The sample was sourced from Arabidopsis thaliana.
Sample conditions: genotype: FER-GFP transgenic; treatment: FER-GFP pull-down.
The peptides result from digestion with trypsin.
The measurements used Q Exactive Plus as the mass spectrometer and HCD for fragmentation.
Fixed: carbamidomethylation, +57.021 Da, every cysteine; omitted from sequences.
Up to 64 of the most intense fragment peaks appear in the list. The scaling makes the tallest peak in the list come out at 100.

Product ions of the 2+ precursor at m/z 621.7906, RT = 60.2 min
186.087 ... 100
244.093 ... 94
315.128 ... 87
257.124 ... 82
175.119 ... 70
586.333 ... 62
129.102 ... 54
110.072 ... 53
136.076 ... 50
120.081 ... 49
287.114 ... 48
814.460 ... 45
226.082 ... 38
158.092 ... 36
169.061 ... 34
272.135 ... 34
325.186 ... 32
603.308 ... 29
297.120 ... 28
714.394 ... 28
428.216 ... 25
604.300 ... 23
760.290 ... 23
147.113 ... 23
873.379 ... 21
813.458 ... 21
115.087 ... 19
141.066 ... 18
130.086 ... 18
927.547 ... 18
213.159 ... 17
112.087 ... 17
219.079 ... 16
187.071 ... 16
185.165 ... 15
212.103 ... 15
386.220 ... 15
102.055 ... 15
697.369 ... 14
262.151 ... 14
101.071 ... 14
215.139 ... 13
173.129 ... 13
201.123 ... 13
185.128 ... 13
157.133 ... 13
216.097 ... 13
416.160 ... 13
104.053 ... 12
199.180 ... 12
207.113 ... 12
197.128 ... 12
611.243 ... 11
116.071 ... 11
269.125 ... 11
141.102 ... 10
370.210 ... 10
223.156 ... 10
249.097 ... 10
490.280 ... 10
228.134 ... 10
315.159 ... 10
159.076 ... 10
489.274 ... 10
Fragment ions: E immonium = 102.06, M immonium = 104.05, H immonium = 110.07, a2 = 158.09, b2-NH3 = 169.06, b2 = 186.09, b3 = 257.12, y2 = 287.11, b4 = 370.21, y3 = 416.16, y6 = 760.29, y7 = 873.38
Leading candidate: ANALITNEEHM
Reliability: confident, 99%
Runners-up: none found
Elemental formula: C51H83N15O19S; Calculated mass: 1241.5710 Da; Precursor error: -3.5 ppm; Share of listed intensity explained: 26%; Bond coverage: 6 of 10; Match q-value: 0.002